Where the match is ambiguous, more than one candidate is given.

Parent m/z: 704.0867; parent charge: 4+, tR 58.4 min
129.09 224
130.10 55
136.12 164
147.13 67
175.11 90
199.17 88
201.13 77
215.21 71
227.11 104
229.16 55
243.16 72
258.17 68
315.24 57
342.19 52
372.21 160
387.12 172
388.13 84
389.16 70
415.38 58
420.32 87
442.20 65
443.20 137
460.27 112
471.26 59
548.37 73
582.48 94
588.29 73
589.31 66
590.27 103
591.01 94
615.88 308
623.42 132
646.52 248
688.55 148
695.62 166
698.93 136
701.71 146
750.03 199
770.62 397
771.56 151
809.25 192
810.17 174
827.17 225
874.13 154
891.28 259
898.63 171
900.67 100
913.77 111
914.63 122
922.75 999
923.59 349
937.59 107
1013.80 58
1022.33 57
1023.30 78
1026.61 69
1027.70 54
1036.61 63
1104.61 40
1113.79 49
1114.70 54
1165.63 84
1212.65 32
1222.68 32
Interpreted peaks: 147.13 is y1 +K, 623.42 is y5, 898.63 is y8 +SST, 1026.61 is y9 +K, 1212.65 is y10 +W, 874.13 is y14 2+, 922.75 is y15 2+ +P, 258.17 is b2 +QE, 460.27 is b4 +MA, 770.62 is b6 +FY, 913.77 is y15-H2O 2+, 1013.80 is y17-H2O 2+, 372.21 is b3-NH3, 443.20 is b4-NH3, 590.27 is b5-NH3, 1036.61 is b17-H2O 2+, 809.25 is y20 3+ or y13 2+, 136.12 is immonium Y, 771.56 is b6 M+1, 1027.70 is y9 M+1
Best hit: QEMAFYSLPEFEEWKSSTPNHKK (confident, 99%)
Mods: none | Elemental formula: C128H185N31O39S | Explained intensity: 40% | Bond coverage: 10 of 22 | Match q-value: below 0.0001 | From protein: DNA topoisomerase 2-alpha (TOP2A, P11388) | Position in protein: 585-607 | Organism: Homo sapiens

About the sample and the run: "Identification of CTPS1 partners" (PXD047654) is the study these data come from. The sample comes from Homo sapiens. Sample conditions: strain: HEK293T; material: cells; extract: GFP-Trap immunoprecipitate, on-bead tryptic digest. Protein cleavage by trypsin. The mass spectrometer used was Orbitrap Fusion, with HCD as the fragmentation method. The fragment scans are low resolution (about ±0.5 m/z).